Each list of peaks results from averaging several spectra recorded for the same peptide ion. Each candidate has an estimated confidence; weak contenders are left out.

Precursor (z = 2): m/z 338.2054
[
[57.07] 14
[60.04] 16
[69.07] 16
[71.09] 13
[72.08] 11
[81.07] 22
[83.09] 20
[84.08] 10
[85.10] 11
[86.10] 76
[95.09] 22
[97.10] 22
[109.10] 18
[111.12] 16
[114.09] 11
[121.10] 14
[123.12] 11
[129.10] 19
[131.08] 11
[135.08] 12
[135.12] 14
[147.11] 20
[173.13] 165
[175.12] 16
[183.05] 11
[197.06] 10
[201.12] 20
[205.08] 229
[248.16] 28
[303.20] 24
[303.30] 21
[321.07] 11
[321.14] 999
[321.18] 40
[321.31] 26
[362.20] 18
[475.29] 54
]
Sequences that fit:
1. ASGITVK [60%]
Explained peaks: 60.04 is immonium S; 72.08 is immonium V; 84.08 is immonium K-NH3; 86.10 is immonium L/I; 129.10 is y1-H2O; 131.08 is a2; 147.11 is y1

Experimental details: Source species: Escherichia coli. Fragmentation used: HCD.